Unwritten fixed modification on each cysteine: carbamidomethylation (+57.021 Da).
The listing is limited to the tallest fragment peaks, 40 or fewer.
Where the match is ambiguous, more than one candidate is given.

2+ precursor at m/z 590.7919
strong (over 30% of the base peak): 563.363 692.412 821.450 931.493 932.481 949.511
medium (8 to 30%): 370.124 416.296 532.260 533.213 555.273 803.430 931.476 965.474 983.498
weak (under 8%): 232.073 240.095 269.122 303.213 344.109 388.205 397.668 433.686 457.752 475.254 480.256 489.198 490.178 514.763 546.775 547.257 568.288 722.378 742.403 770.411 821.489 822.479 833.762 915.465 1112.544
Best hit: ACQEEFIKR, probability 99%
Chemical formula: C50H81N15O16S | Calculated mass: 1179.5706 Da | Share of listed intensity explained: 66% | Bond coverage: 7 of 8 | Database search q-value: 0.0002 | Measured neutral mass: 1179.569 Da
Peak assignments:
y6: 821.450
y7: 949.511
y5: 692.412
y7-H2O: 931.493
y4: 563.363
y7-NH3: 932.481
y3: 416.296
y6-H2O: 803.430
y8²⁺: 555.273
y7²⁺: 475.254
y2: 303.213
b2: 232.073

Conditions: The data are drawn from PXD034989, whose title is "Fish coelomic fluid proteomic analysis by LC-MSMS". Digest: trypsin. The instrument in this experiment was timsTOF Pro.